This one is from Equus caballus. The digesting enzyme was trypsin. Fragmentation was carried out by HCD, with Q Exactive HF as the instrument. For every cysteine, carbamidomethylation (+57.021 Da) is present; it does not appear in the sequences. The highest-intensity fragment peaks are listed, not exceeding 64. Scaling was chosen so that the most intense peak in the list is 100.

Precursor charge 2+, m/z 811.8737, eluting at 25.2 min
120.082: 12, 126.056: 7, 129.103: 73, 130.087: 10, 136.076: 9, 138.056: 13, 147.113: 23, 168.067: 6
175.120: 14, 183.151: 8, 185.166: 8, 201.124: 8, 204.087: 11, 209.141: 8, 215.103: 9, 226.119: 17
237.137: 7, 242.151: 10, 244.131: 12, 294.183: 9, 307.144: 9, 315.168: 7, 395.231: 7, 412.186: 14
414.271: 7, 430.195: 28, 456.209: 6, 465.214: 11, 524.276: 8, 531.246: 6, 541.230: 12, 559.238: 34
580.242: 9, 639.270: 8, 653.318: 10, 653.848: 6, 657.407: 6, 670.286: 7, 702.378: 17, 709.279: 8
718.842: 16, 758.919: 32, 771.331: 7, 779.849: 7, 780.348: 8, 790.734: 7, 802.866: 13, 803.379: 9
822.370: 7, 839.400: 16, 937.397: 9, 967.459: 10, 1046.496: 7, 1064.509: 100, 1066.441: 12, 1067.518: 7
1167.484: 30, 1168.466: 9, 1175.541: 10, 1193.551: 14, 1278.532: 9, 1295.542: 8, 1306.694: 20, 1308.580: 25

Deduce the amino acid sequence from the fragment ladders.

The 2+ precursor ion, m/z 811.8737, has neutral mass 1621.733 Da.

For the y series, read from the C-terminus and start from water plus a proton (19.018):
y1 147.113: +128.095 = K
y2 294.183: +147.070 = F
y3 395.231: +101.048 = T
y4 524.276: +129.045 = E
y5 653.318: +129.042 = E
y6 839.400: +186.082 = W
y 967.459: +128.059 = perhaps Q, or A + G (order unknown)
y 1064.509: +97.050 = P
y 1193.551: +129.042 = E
y 1308.580: +115.029 = D
Remaining mass between the last y ion and MH+: 314.16 = perhaps K + W (order unknown)

b fragments, read from the N-terminus, starting with one proton (1.007):
b 315.168: +314.161 = perhaps K + W (order unknown)
b 430.195: +115.027 = D
b 559.238: +129.043 = E

Combined: [314.161]DEP[128.059]WEETFK. These steps give only the mass of each gap.

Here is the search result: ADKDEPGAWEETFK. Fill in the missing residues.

ADK accounts for the 314.161 gap (calc. 314.159).
GA accounts for the 128.059 gap (calc. 128.059).
Peptide mass: 1621.726 Da (calculated).

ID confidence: 0.99
Assigned peaks: immonium F = 120.082, y1-18 = 129.103, y1-17 = 130.087, y1 = 147.113, internal PGA = 226.119, internal DK = 244.131, y2 = 294.183, b3 = 315.168, y3 = 395.231, b4-18 = 412.186, b4 = 430.195, y4 = 524.276, a5 = 531.246, b5-18 = 541.230, b5 = 559.238, b6-17 = 639.270, y5 = 653.318, internal PGAWEE = 670.286, y12^2 = 718.842, prec-18^2 = 802.866, y6-17 = 822.370, y6 = 839.400, y8 = 967.459, y9-18 = 1046.496, y9 = 1064.509, y10-18 = 1175.541, y10 = 1193.551, y11 = 1308.580